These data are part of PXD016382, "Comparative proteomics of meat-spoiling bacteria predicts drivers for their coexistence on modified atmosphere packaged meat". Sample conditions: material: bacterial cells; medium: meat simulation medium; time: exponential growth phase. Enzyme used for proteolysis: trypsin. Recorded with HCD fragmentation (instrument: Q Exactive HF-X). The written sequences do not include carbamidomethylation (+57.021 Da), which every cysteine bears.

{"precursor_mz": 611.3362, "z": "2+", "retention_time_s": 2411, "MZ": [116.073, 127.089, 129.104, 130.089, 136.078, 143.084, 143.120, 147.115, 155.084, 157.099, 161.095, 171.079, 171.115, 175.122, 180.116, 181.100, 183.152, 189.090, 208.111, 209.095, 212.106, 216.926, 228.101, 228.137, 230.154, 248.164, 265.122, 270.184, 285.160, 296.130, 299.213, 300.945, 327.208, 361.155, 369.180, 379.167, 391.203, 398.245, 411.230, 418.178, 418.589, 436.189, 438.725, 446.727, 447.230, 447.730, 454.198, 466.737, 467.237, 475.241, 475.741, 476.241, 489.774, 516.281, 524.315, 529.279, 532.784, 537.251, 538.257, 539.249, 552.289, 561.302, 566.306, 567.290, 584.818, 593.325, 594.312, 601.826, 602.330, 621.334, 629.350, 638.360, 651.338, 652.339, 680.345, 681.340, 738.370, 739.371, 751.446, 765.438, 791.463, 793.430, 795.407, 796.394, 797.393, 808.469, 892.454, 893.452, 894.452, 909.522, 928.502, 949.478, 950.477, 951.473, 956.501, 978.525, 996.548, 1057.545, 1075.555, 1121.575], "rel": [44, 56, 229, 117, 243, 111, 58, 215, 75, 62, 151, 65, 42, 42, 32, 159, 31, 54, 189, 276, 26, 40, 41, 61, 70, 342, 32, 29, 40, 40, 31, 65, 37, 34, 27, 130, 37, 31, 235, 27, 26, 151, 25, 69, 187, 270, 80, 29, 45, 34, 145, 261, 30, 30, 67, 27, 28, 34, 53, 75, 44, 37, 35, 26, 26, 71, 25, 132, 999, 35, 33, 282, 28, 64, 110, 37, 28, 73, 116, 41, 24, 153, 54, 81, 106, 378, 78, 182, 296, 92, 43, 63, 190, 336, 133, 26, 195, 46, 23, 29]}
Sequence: QPSTGINLYTK
Posterior probability: 99%
Other candidates: nothing close
Formula: C54H88N14O18; Precursor mass error: +14.5 ppm; Intensity explained: 53%; Observed mass: 1220.658 Da
Assignments: 147.115: y1, 248.164: y2, 411.230: y3, 524.315: y4, 638.360: y5, 751.446: y6, 808.469: y7, 909.522: y8, 996.548: y9, 1075.555: b10, 129.104: y1-H2O, 130.089: y1-NH3, 230.154: y2-H2O, 621.334: y5-NH3, 489.774: y9-H2O 2+, 208.111: b2-H2O, 209.095: b2-NH3, 296.130: b3-NH3, 454.198: b5-NH3, 566.306: b6-H2O, 567.290: b6-NH3, 680.345: b7-H2O, 793.430: b8-H2O, 956.501: b9-H2O, 1057.545: b10-H2O, 285.160: a3, 602.330: precursor-H2O 2+, 143.120: GI-CO internal, 161.095: ST-CO internal, 171.079: ST-H2O internal, 171.115: GI internal, 189.090: ST internal, 228.137: IN internal, 265.122: YT internal, 391.203: NLY internal, 398.245: GINL internal, 136.078: imm. Y